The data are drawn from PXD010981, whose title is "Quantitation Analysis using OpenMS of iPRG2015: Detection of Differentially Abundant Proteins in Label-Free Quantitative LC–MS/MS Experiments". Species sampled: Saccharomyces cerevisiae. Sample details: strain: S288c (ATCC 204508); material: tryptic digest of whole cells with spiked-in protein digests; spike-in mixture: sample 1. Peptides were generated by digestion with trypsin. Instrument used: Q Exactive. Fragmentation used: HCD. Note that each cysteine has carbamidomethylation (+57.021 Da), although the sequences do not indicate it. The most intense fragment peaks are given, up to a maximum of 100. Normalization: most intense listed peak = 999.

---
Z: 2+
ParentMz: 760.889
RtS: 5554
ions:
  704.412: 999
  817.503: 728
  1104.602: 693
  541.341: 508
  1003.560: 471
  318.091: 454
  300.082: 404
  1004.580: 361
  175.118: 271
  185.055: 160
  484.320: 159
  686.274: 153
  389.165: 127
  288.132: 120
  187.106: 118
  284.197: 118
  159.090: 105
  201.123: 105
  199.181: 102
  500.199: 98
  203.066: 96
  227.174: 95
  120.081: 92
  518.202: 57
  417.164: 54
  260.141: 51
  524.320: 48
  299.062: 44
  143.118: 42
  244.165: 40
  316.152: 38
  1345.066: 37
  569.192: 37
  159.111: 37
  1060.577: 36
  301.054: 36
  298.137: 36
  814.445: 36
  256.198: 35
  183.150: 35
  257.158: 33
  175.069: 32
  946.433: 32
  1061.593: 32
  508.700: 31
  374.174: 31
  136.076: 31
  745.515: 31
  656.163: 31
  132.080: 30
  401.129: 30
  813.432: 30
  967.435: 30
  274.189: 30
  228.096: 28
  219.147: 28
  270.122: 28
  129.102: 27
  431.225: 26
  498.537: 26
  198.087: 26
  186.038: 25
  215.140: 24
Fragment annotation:
175.118: y1
274.189: y2
484.320: y4
541.341: y5
704.412: y6
817.503: y7
1003.560: y8
1104.602: y9
203.066: b2
318.091: b3
417.164: b4
518.202: b5
257.158: y2-17
524.320: y5-17
185.055: b2-18
300.082: b3-18
500.199: b5-18
686.274: b6-18
175.069: a2
389.165: a4
201.123: int(VT)
270.122: int(TW-18)
288.132: int(TW)
431.225: int(LYGP)
136.076: imm Y
159.090: imm W
Assignment: DSDVTWLYGPIVR
Est. probability: 99%
Also possible: none found
Mods: none
Molecular formula: C70H105N17O21
Share of listed intensity explained: 76%
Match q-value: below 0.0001
Taxon: Saccharomyces cerevisiae
Neutral mass: 1519.763 Da